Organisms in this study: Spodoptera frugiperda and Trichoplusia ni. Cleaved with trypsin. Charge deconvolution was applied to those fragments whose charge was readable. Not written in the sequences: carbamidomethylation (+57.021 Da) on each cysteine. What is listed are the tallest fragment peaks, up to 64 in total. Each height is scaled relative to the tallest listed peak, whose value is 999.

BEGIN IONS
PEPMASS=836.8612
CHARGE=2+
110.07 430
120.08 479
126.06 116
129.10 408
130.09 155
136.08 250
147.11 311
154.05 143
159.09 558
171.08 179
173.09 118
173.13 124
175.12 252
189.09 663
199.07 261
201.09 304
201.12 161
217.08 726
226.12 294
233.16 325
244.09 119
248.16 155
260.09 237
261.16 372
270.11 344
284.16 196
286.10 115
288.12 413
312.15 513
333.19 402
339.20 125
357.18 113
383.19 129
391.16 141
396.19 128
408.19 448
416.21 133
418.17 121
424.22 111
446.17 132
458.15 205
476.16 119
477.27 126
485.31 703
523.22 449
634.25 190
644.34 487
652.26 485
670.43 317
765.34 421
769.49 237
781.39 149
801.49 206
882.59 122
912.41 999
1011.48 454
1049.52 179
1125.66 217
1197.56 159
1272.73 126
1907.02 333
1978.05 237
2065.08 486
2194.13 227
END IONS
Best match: SESGDWVFIEDCTK
Confidence: almost certain
Alternative assignments: none found
Modified residues: only the fixed ones
Matched intensity: 49%
Cleavages seen: 10 of 13
Precursor neutral mass: 1671.708 Da
Peaks accounted for: 120.08: imm. F; 129.10: y1-H2O; 130.09: y1-NH3; 147.11: y1; 159.09: imm. W; 189.09: a2; 199.07: b2-H2O; 217.08: b2; 233.16: int FI-CO; 248.16: y2; 260.09: int SGD; 261.16: int FI; 286.10: b3-H2O; 391.16: y3-NH3; 408.19: y3; 446.17: int SGDW; 458.15: b5-H2O; 476.16: b5; 523.22: y4; 634.25: y5-H2O; 652.26: y5; 765.34: y6; 912.41: y7; 1011.48: y8; 1197.56: y9